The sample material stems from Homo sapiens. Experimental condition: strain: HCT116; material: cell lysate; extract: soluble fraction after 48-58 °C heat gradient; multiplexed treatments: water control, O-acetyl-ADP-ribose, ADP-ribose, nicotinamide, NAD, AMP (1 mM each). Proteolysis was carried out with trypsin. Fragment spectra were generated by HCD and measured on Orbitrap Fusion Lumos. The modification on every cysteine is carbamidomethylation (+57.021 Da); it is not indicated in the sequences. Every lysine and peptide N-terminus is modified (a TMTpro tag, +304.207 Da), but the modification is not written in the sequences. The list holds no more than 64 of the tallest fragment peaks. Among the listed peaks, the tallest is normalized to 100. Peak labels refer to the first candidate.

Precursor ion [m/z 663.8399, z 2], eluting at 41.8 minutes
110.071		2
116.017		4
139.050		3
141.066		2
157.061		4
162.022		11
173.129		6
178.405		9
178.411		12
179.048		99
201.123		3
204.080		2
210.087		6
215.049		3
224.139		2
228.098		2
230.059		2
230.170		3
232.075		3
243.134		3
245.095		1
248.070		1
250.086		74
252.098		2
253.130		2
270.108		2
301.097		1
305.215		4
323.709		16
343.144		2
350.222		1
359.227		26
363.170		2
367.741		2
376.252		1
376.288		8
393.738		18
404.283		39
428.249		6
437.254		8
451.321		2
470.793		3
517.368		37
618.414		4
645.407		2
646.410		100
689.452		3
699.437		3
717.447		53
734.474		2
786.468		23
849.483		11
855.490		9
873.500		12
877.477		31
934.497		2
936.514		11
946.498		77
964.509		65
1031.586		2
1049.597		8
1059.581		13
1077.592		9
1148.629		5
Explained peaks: 173.129 int. SI-CO; 179.048 y1; 201.123 int. SI; 230.059 int. CS-H2O; 232.075 y2-H2O; 243.134 int. LE; 248.070 int. CS; 250.086 y2; 305.215 intact tag; 363.170 y3; 376.288 a1; 404.283 b1; 517.368 b2; 618.414 a3; 646.410 b3; 689.452 a4; 699.437 b4-H2O; 717.447 b4; 849.483 a5; 877.477 b5; 936.514 a6; 946.498 b6-H2O; 964.509 b6; 1049.597 a7; 1059.581 b7-H2O; 1077.592 b7; 1148.629 b8
Sequences that fit:
1. VLEACSIAC: confident
Modified residues: only the fixed ones | Precursor mass error: +0.6 ppm | Intensity explained: 76% | Cleavages seen: 8 of 8 | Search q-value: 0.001 | Source protein: Serine hydroxymethyltransferase, cytosolic (SHMT1, P34896) | Residues: 376-384